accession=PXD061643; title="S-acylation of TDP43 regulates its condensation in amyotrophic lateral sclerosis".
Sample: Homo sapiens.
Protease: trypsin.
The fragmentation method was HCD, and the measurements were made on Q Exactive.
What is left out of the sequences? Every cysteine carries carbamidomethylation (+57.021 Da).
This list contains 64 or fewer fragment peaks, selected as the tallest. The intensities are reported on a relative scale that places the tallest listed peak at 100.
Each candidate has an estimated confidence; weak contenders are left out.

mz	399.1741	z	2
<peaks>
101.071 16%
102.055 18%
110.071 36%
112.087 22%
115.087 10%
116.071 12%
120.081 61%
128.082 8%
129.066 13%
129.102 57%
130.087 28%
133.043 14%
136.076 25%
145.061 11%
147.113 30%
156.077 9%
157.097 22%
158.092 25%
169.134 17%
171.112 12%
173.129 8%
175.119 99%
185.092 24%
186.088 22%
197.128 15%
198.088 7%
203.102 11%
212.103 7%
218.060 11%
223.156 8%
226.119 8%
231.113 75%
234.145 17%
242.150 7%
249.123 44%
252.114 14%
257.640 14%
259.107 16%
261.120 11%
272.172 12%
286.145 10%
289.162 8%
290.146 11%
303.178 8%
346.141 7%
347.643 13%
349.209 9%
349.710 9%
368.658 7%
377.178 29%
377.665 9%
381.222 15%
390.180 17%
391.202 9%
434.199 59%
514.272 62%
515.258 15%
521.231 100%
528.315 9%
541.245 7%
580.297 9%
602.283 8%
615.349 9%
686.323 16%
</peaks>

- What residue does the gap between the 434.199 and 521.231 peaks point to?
  A difference of 87.032 is observed; it matches serine (S), residue mass 87.032.

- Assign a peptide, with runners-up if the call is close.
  {"EFSGSDR": "very strong, 99%"}

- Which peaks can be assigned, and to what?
  521.231 y5
175.119 y1
120.081 imm(F)
434.199 y4
249.123 a2
377.178 y3
158.092 y1-NH3
112.087 imm(R-NH3)
102.055 a1
259.107 b2-H2O
252.114 y5-H2O++
290.146 y2
261.120 y5++
346.141 b3-H2O

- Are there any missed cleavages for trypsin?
  Zero missed sites.

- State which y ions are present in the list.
  y1, y2, y3, y4 and y5.

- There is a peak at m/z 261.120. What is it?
  Identity of m/z 261.120: y5++ - the last 5 residues (SGSDR), charge 2+.

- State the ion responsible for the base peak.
  At m/z 521.231 the ion is y5, which denotes the last 5 residues (SGSDR), charge 1+.